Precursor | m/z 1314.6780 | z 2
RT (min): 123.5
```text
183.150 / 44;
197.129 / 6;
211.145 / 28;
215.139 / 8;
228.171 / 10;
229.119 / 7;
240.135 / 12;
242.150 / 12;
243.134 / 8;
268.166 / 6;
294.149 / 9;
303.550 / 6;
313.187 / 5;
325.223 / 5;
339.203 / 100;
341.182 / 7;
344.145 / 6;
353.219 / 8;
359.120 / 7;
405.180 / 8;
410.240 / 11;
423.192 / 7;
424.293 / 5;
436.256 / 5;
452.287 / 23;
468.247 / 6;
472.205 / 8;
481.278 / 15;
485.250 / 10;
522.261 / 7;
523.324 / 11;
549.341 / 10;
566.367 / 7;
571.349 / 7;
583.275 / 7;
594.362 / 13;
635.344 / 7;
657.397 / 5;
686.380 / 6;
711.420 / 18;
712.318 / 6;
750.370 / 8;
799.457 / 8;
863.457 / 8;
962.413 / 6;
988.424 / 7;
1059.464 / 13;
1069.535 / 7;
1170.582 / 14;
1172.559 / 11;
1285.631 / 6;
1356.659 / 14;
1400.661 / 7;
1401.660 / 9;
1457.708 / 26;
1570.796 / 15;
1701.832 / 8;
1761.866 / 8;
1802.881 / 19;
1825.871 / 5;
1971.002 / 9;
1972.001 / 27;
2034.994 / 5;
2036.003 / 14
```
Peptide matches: {"AAPIQLPIGAEDEFEAIIDLVEM(+15.99)K": 0.90}
Modified residues: oxidation on M23 | Monoisotopic mass: 2627.3404 Da | Mass error: +0.4 ppm | Share of listed intensity explained: 19% | Bond coverage: 10 of 23 | Residues whose order the peaks leave open: A1-P3, P7-I17, M23-K24
Marked peaks:
ion	m/z
b3	240.14
y2	294.15
a4	325.22
b4	353.22
y3-H2O	405.18
y3	423.19
b5	481.28
y4	522.26
a6	566.37
y5-CH4SO	571.35
b6	594.36
y5	635.34
y6	750.37
y7-CH4SO	799.46
y7	863.46
y18-CH4SO	1971.00
y18	2034.99

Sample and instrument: Derived from Staphylococcus aureus. Sample conditions: strain: SA191REV (sequence type 239); material: cells; medium: LB. The sample was digested using trypsin. Run on Q Exactive HF.